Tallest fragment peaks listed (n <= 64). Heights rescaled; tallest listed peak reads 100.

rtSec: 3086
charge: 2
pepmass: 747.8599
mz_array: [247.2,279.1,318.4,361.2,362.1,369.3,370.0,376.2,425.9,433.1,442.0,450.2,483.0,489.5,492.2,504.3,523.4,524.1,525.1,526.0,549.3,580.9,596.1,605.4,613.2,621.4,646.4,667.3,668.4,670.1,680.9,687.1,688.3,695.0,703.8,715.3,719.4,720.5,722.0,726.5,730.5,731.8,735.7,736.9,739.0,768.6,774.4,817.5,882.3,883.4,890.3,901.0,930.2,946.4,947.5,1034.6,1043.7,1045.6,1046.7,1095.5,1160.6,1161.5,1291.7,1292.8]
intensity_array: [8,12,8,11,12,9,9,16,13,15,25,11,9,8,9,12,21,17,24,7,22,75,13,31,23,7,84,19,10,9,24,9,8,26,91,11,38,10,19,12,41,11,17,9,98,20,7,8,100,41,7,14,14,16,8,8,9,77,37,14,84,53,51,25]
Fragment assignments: {"450.2": "y4", "613.2": "y5", "890.3": "y7", "492.2": "b2", "605.4": "b3", "719.4": "b4", "882.3": "b5", "1045.6": "b6", "1160.6": "b7", "1291.7": "b8", "433.1": "y4-NH3", "739.0": "p-H2O 2+", "720.5": "b4 iso1", "883.4": "b5 iso1", "1046.7": "b6 iso1", "1161.5": "b7 iso1", "1292.8": "b8 iso1"}
Ranking:
1. [TMT6plex]-VYINYYDMNA: 99%
Calculated mass: 1493.7064 Da
Precursor mass error: -0.7 ppm
Cleavages seen: 7 of 9
Neutral mass: 1493.705 Da
Order not shown by the fragments: V1-Y2, N9-A10

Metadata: This sample is of Homo sapiens origin. Sample conditions: material: cells (streptavidin-enriched proximity-labeled proteins); genotype: doxycycline-inducible AT1R-APEX overexpression; extract: biotin-streptavidin enrichment; method: TMT multiplexed labeling, Orbitrap. Peptides were produced with trypsin as the protease. Precursors were fragmented using CID. Fragment tolerance: 0.5 m/z.